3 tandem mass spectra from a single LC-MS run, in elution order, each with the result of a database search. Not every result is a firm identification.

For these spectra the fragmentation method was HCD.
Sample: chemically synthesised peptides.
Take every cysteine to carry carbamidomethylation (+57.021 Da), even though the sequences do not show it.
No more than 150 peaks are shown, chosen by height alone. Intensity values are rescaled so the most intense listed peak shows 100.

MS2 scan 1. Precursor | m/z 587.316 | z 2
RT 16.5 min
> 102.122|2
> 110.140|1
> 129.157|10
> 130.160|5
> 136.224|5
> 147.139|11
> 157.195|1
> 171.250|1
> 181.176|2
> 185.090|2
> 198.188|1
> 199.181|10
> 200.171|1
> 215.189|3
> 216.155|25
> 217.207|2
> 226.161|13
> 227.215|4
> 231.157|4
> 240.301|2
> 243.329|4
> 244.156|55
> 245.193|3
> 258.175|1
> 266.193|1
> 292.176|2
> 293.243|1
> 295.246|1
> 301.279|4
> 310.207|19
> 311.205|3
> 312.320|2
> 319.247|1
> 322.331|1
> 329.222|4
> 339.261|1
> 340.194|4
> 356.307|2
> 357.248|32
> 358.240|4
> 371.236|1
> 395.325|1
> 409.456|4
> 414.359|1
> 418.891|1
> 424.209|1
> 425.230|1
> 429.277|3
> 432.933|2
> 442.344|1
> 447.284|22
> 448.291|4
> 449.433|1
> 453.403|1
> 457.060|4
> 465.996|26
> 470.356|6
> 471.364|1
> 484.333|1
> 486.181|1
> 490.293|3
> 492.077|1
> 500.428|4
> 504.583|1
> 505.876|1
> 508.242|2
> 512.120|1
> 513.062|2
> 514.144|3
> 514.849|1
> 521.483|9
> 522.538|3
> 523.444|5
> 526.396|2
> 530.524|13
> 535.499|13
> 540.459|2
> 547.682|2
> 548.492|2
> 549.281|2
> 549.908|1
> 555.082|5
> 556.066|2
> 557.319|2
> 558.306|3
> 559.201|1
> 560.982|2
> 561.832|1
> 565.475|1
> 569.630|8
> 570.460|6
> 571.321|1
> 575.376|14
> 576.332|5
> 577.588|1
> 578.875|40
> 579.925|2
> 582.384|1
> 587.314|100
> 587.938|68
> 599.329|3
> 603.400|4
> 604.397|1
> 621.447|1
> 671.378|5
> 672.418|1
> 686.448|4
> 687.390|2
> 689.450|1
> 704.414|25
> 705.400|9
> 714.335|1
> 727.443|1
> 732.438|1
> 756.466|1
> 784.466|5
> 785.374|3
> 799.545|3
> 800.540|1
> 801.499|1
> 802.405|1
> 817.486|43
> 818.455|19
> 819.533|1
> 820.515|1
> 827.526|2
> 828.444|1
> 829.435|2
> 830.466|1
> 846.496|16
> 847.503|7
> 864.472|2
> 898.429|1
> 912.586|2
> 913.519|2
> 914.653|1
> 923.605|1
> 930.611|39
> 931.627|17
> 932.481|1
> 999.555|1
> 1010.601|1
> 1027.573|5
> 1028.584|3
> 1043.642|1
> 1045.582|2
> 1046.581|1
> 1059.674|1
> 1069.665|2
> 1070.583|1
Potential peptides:
1. NELLEKHYK - 60%
Neutral mass: 1172.617 Da
Matched peaks: 587.314 is p^2, 558.306 is y4-NH3, 864.472 is b7, 557.319 is y4-H2O, 913.519 is y7-NH3

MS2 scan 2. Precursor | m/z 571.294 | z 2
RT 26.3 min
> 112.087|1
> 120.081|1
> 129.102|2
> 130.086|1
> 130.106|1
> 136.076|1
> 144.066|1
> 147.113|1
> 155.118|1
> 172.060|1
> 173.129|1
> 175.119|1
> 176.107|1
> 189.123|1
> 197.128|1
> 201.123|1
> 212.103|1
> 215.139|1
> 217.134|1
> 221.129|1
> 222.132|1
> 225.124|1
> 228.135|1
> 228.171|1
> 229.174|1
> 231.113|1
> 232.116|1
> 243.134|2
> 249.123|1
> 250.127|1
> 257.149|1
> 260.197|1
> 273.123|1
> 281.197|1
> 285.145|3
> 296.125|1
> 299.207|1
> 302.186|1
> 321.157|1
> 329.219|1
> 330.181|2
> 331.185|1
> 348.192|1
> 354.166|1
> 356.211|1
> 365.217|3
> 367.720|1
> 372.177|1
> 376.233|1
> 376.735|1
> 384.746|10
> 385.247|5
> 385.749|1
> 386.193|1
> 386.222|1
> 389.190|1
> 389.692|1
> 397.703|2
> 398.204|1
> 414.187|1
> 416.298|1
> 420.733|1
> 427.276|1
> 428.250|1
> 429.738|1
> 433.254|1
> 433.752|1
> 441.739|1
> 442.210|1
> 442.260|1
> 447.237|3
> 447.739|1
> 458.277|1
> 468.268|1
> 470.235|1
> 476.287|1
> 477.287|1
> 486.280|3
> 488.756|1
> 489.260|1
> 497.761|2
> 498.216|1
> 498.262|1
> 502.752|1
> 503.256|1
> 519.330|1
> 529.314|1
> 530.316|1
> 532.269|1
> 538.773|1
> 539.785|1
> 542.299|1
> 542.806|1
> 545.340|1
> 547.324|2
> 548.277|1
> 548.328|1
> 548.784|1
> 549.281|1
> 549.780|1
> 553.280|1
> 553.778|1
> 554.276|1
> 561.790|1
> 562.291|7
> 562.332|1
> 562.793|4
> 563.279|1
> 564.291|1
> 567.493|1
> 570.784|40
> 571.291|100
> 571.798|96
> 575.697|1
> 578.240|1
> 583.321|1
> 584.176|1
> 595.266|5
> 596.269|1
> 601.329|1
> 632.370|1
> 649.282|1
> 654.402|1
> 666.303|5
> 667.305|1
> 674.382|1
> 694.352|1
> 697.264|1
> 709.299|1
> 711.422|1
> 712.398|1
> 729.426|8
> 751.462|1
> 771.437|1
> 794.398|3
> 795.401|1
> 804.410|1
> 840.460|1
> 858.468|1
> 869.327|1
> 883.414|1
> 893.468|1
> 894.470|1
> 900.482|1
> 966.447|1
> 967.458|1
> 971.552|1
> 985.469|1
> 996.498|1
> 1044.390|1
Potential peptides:
1. FTVKAPCYR - 99%
Share of listed intensity explained: 44%
Neutral mass: 1140.573 Da
Order not fixed by the main ion series: none
Matched peaks: 571.291 is p^2, 562.291 is p-H2O^2, 666.303 is y5, 595.266 is y4, 562.793 is p-H2O^2 13C, 794.398 is y6, 447.237 is y7^2, 547.324 is b5, 397.703 is y6^2, 330.181 is b3-H2O, 497.761 is y8^2, 893.468 is y7, 249.123 is b2, 667.305 is y5 13C, 231.113 is b2-H2O, 228.171 is int VK, 596.269 is y4 13C, 795.401 is y6 13C, 447.739 is y7^2 13C, 221.129 is a2, 476.287 is b4, 498.262 is y8^2 13C, 529.314 is b5-H2O, 398.204 is y6^2 13C, 175.119 is y1, 894.470 is y7 13C, 548.328 is b5 13C, 120.081 is imm. F, 348.192 is b3, 488.756 is y8-H2O^2, 331.185 is b3-H2O 13C, 519.330 is a5, 329.219 is int TVK, 477.287 is b4 13C, 458.277 is b4-H2O, 299.207 is int VKA, 250.127 is b2 13C, 578.240 is y4-NH3, 530.316 is b5-H2O 13C, 136.076 is imm. Y, 489.260 is y8-H2O^2 13C, 232.116 is b2-H2O 13C, 229.174 is int VK 13C, 222.132 is a2 13C, 201.123 is int TV, 804.410 is b7, 498.216 is y3, 389.190 is y6-NH3^2, 112.087 is imm. R-NH3, 389.692 is y6-NH3^2 13C, 321.157 is y2-NH3, 173.129 is int TV-CO, 649.282 is y5-NH3

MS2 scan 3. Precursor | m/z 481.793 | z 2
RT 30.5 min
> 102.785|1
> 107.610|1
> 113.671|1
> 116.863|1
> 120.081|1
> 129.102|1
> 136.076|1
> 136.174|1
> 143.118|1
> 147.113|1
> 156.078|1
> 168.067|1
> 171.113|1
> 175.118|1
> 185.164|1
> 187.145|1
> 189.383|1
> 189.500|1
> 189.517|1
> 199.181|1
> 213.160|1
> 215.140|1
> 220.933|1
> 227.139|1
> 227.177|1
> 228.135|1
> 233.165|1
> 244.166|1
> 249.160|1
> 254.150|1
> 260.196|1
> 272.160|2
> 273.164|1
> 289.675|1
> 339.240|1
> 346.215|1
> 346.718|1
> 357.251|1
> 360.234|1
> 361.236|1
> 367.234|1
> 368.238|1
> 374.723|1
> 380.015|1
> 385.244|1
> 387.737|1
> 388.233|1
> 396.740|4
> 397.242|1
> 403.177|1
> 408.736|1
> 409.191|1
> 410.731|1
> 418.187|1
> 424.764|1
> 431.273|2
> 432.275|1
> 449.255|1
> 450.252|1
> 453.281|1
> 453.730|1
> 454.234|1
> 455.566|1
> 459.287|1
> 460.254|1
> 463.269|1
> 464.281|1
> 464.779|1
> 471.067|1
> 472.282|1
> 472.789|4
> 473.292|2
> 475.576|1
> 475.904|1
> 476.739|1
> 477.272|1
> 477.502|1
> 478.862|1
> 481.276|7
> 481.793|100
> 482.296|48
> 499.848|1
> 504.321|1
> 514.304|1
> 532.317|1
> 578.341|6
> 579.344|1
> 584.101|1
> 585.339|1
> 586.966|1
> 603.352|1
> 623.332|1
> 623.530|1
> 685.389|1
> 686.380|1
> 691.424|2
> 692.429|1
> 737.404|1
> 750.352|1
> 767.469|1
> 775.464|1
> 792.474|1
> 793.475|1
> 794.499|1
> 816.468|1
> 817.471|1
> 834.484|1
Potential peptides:
1. GLTIFAGRK - 99%
Share of listed intensity explained: 91%
Neutral mass: 961.571 Da
Order not fixed by the main ion series: G7-R8
Matched peaks: 481.793 is p^2, 482.296 is p^2 13C, 578.341 is y5, 472.789 is p-H2O^2, 396.740 is y7^2, 272.160 is b3, 473.292 is p-H2O^2 13C, 431.273 is y4, 691.424 is y6, 792.474 is y7, 367.234 is b4-H2O, 397.242 is y7^2 13C, 579.344 is y5 13C, 143.118 is a2, 360.234 is y3, 346.215 is y6^2, 171.113 is b2, 254.150 is b3-H2O, 385.244 is b4, 129.102 is y1-H2O, 147.113 is y1, 793.475 is y7 13C, 692.429 is y6 13C, 357.251 is a4, 187.145 is int LT-CO, 387.737 is y7-H2O^2, 816.468 is b8, 346.718 is y6^2 13C, 215.140 is int LT, 368.238 is b4-H2O 13C, 585.339 is b6-H2O, 514.304 is b5-H2O, 504.321 is a5, 453.281 is y8^2, 273.164 is b3 13C, 432.275 is y4 13C, 532.317 is b5, 120.081 is imm. F, 408.736 is b8^2, 817.471 is b8 13C, 289.675 is y5^2, 244.166 is a3, 603.352 is b6, 361.236 is y3 13C